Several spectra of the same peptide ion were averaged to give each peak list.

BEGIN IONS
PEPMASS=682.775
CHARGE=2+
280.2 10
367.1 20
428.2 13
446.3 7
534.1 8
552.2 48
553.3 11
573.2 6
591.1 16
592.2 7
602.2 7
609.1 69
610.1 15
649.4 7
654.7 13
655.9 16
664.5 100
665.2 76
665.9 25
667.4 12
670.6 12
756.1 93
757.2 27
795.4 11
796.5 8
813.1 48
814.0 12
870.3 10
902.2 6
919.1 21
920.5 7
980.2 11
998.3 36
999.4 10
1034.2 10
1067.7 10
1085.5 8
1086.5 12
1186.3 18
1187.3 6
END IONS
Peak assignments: 367.1 = y(3) +STC[Carbamidomethyl], 552.2 = y(5) +GQ, 756.1 = y(7) +GF, 919.1 = y(8) +Y, 1034.2 = y(9) +D, 446.3 = b(4), 609.1 = b(5) +Y, 665.9 = b(6) +G, 813.1 = b(7) +F, 870.3 = b(8) +G, 998.3 = b(9) +Q, 1085.5 = b(10) +S, 1186.3 = b(11) +T, 534.1 = y(5)-H2O, 902.2 = y(8)-NH3, 428.2 = b(4)-H2O, 591.1 = b(5)-H2O, 980.2 = b(9)-H2O, 553.3 = y(5) iso1, 610.1 = b(5) iso1, 757.2 = y(7) iso1, 814.0 = b(7) iso1, 999.4 = b(9) iso1, 1187.3 = b(11) iso1
Peptide call: QTTDYGFGQSTC[Carbamidomethyl] (confidence 0.99)
Modified residues: carbamidomethylation on C12
Elemental formula: C56H81N15O23S
Monoisotopic mass: 1363.5350 Da
Share of listed intensity explained: 64%
Species: Escherichia coli
Order not fixed by the main ion series: Q1-T3

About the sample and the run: Organism: Escherichia coli. Fragmentation type: CID. The fragment scans are low resolution (about ±0.5 m/z).